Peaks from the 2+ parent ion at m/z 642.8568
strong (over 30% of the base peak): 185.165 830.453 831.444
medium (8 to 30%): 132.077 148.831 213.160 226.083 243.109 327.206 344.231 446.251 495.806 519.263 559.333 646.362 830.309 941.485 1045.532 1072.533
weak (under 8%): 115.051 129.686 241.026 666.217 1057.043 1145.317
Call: IVNQPSSLFGSK(+8.01), probability 0.99
Theoretical neutral mass: 1283.6965 Da; Mass error: +2.0 ppm; Matched intensity: 58%; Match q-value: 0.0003; Source protein: E3 ubiquitin-protein ligase HUWE1 (HUWE1, Q7Z6Z7); Protein's organism: Homo sapiens
What each peak is: 446.251 y4 | 559.333 y5 | 646.362 y6 | 830.453 y8 | 213.160 b2 | 327.206 b3 | 941.485 y9-NH3 | 185.165 a2 | 243.109 int NQ

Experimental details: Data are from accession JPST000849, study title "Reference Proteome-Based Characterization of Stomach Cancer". The sample was taken from Homo sapiens. Conditions of this sample: strain: MKN-74; material: cells; health: stomach cancer; fraction: fraction 7. Protein cleavage by trypsin. Setup: Q Exactive, HCD.